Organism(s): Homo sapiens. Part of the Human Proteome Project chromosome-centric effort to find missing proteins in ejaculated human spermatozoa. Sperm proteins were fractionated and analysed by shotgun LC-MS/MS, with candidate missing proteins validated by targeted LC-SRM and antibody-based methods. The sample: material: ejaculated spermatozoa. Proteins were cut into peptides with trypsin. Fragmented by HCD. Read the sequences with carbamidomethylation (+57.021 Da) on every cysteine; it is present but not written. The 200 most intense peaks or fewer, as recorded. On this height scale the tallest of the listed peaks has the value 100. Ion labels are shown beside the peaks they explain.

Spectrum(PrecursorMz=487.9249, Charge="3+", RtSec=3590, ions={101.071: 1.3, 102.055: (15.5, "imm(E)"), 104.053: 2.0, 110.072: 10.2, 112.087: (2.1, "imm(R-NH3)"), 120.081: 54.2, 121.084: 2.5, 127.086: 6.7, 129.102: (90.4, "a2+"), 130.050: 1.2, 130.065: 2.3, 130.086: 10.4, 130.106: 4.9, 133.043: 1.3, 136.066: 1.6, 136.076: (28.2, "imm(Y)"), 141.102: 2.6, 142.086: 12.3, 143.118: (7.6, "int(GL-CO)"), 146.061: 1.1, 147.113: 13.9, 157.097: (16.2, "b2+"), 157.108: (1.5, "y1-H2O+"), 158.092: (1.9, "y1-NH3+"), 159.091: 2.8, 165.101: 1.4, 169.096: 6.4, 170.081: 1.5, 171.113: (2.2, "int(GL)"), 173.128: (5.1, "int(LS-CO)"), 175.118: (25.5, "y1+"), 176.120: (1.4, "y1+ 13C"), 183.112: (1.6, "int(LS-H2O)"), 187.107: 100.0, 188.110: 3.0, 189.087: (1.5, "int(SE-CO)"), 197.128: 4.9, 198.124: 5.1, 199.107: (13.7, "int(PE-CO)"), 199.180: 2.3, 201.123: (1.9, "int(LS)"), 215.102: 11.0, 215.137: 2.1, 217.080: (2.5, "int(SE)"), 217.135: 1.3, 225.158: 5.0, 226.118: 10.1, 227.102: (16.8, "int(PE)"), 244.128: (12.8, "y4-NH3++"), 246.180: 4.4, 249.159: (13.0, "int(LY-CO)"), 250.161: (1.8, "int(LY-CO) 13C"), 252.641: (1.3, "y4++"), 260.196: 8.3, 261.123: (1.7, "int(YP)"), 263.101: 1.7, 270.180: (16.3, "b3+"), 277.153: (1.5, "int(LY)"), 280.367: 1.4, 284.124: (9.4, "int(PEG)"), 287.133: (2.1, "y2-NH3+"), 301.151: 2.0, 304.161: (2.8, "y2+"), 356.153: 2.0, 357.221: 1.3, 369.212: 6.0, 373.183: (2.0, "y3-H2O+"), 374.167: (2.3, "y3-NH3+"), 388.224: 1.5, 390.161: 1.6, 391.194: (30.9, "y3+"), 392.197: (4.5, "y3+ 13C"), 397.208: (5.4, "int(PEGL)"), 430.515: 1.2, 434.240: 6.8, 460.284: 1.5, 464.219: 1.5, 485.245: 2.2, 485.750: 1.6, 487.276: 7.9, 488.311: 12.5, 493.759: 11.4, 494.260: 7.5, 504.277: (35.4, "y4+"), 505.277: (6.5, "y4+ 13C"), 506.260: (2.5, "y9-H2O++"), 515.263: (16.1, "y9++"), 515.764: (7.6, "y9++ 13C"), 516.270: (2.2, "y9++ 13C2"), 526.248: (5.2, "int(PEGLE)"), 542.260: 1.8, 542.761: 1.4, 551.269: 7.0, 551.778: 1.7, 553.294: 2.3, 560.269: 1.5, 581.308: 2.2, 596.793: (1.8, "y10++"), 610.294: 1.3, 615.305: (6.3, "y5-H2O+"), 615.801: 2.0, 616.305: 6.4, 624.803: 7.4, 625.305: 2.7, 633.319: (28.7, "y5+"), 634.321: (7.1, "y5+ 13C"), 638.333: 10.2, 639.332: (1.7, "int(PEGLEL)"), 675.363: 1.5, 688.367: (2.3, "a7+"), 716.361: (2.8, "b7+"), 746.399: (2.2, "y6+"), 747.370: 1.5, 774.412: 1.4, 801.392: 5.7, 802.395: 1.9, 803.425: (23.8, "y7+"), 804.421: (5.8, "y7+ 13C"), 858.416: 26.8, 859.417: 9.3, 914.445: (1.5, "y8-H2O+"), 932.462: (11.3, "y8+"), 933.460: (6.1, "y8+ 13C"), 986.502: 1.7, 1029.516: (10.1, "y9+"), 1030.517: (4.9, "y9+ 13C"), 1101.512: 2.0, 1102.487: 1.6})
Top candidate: GVLYPEGLELSER (prob. 99%)
Mods: none; Theoretical neutral mass: 1460.7511 Da; Precursor error: +1.2 ppm; Intensity explained: 53%; Cleavages seen: 11 of 12; From protein: Testis-specific serine/threonine-protein kinase 6 (TSSK6, Q9BXA6); Location: 227-239; Protein's organism: Homo sapiens; Stretches of unproven order: G1-V2